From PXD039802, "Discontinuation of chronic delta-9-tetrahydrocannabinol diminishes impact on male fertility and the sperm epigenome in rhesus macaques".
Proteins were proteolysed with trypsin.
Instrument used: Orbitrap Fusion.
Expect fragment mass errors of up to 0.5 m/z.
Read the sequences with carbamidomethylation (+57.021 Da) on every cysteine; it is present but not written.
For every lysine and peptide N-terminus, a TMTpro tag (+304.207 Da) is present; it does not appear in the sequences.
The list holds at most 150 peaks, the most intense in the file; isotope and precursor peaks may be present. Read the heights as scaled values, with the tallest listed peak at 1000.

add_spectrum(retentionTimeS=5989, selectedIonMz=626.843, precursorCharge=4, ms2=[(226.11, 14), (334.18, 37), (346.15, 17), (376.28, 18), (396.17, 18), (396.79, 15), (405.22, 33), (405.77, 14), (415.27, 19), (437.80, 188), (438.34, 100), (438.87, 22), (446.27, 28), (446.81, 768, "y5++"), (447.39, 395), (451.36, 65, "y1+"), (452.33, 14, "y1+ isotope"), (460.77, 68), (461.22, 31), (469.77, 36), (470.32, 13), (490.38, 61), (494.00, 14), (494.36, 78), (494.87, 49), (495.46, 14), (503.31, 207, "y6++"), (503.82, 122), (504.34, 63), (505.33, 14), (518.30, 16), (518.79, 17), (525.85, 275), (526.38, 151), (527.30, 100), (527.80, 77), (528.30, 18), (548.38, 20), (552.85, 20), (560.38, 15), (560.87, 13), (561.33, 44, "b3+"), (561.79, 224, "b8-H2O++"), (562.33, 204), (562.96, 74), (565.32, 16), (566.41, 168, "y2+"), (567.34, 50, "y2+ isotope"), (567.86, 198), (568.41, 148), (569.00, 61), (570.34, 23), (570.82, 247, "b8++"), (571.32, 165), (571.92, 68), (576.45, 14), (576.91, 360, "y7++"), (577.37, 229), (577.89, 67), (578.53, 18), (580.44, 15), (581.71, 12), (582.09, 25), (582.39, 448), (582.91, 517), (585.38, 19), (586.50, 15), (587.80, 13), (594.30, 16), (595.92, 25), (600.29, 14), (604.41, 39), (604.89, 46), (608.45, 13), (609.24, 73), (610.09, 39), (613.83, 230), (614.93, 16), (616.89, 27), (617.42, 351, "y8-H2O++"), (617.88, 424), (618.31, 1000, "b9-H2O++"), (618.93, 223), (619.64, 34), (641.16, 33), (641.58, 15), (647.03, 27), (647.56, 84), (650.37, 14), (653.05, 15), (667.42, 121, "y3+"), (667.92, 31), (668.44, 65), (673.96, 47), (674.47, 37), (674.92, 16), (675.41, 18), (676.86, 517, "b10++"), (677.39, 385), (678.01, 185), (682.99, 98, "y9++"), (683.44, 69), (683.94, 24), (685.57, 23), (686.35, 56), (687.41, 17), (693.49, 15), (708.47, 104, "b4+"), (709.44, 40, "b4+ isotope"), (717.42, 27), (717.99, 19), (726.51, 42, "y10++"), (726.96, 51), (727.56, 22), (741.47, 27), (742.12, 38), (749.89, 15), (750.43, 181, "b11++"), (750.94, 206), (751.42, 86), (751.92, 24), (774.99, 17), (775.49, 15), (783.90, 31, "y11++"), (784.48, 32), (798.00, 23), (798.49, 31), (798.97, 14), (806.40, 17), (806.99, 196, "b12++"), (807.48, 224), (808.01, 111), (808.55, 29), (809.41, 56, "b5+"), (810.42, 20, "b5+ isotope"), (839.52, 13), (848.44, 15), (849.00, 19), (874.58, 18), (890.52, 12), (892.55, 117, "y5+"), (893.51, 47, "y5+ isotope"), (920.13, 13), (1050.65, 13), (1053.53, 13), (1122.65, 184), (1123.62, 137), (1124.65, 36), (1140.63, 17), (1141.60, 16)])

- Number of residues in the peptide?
  Peptide length = 17 residues.

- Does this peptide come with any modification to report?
  None.

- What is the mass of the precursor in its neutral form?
  Multiplying (m/z − 1.00728) by 4 gives a neutral mass of 2503.343 Da.

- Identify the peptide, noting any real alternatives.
  1. AQGFTEDSIVFLPQTDK (prob. 0.99)